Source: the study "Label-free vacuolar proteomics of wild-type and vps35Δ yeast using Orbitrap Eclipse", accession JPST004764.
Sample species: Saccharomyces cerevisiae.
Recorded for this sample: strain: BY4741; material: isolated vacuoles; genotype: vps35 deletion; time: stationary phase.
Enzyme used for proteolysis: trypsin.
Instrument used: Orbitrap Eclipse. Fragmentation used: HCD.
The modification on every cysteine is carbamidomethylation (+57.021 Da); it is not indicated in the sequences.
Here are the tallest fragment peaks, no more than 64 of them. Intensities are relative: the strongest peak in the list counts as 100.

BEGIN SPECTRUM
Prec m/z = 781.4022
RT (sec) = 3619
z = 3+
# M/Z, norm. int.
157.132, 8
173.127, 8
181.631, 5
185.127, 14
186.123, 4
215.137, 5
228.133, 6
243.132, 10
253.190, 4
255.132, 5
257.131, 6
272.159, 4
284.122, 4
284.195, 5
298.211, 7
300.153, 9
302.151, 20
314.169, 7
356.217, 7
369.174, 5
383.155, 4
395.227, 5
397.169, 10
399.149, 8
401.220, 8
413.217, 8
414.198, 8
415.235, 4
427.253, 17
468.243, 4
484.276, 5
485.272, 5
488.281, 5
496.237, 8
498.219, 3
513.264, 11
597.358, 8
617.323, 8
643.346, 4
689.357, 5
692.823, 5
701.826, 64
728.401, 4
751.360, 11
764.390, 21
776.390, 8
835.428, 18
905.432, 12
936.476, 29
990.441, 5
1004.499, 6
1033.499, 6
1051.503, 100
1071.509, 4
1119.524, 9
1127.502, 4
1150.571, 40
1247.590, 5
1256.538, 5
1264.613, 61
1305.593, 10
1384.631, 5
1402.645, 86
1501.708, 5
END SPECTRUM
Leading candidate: LAIELGIMVPGEDVESYIHEK (99%)
Modifications: none | Formula: C105H168N24O34S | Monoisotopic mass: 2341.1875 Da | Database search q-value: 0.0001 | Protein: Long-chain-fatty-acid--CoA ligase 4 (FAA4, P47912) | Organism: Saccharomyces cerevisiae | Observed mass: 2341.185 Da | Residues the ladder does not order: L1-A2, L5-G6, I7-M8, G11-E12, Y17-I18, H19-K21
Fragment assignments: y12 = 1402.645; y12++ = 701.826; internal GIM = 302.151; b4 = 427.253; b2 = 185.127; y7 = 905.432; y13++ = 751.360; y11 = 1305.593; internal ELG = 300.153; y9 = 1119.524; internal GIMV = 401.220; y6 = 776.390; y3 = 413.217; internal PGED = 399.149; a2 = 157.132; b6 = 597.358; b3 = 298.211; internal AIE = 314.169; internal IEL = 356.217; y8 = 1004.499; y13 = 1501.708; y5 = 689.357; y12-H2O = 1384.631; y12-H2O++ = 692.823; internal LGI = 284.195; internal LGIM = 415.235; internal PGE = 284.122; internal PGEDV = 498.219